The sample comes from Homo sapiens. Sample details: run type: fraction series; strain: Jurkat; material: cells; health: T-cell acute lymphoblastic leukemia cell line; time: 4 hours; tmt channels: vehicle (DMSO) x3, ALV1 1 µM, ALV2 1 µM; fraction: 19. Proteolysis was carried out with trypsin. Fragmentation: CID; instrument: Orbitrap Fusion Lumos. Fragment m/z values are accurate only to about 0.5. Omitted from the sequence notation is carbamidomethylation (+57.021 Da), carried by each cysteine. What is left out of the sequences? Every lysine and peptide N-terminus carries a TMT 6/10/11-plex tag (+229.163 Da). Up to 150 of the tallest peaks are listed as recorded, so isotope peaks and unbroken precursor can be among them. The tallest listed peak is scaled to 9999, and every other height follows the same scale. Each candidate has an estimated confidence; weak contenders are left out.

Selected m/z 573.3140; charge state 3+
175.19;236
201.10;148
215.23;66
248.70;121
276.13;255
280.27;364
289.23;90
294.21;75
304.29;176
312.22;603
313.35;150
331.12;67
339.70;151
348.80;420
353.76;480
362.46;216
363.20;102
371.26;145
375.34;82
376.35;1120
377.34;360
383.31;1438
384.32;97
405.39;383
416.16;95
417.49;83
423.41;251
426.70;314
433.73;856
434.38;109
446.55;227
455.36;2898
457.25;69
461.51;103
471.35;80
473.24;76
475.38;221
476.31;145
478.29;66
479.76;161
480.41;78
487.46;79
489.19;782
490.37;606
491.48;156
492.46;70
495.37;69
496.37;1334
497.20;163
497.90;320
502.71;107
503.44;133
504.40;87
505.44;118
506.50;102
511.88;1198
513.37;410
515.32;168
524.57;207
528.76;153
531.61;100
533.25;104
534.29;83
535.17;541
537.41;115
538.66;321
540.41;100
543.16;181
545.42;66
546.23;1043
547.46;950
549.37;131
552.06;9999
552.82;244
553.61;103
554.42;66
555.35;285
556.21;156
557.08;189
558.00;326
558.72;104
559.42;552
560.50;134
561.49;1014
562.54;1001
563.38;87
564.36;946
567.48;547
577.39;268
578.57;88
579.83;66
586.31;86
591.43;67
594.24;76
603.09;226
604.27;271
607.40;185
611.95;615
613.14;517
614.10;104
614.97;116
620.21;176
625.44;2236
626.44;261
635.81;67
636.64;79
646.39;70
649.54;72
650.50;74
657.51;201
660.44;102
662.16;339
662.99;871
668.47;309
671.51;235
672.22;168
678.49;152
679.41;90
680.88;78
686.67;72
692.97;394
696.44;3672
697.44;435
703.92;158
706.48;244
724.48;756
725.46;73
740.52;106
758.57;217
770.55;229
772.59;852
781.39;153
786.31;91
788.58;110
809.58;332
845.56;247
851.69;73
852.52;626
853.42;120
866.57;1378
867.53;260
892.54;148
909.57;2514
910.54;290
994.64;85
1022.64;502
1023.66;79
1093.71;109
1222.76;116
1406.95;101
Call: M[+15.9949]LSFQGLAELAHR
Certainty: 0.99
PTMs: oxidation on M1
Elemental formula: C73[13C]4H125N20[15N]O21S
Monoisotopic mass: 1716.9184 Da
Precursor error: +1.0 ppm
Matched intensity: 43%
Protein: UDP-N-acetylglucosamine--peptide N-acetylglucosaminyltransferase 110 kDa subunit (OGT, O15294)
Location: 18-30
Protein's organism: Homo sapiens
Residues whose order the peaks leave open: L2-S3
Fragment annotation:
y1 +R	175.19
y2 +H	312.22
y3 +A	383.31
y4 +L	496.37
y5 +E	625.44
y6 +A	696.44
y6++	348.80
y7 +L	809.58
y7++	405.39
y8 +G	866.57
y8++	433.73
y9++ +Q	497.90
y12++ +LSF	671.51
b3 +M[+15.9949]LS	577.39
b4 +F	724.48
b5 +Q	852.52
b6 +G	909.57
b6++	455.36
b7 +L	1022.64
b7++	511.88
b9++ +AE	611.95
b10++ +L	668.47
b12++ +AH	772.59
b3-H2O	559.42
b4-H2O	706.48
y3 13C	384.32
y4 13C	497.20
b3-H2O 13C	560.50
b3 13C	578.57
y5 13C	626.44
y6 13C	697.44
b4 13C	725.46
b5 13C	853.42
y8 13C	867.53
b6 13C	910.54
b7 13C	1023.66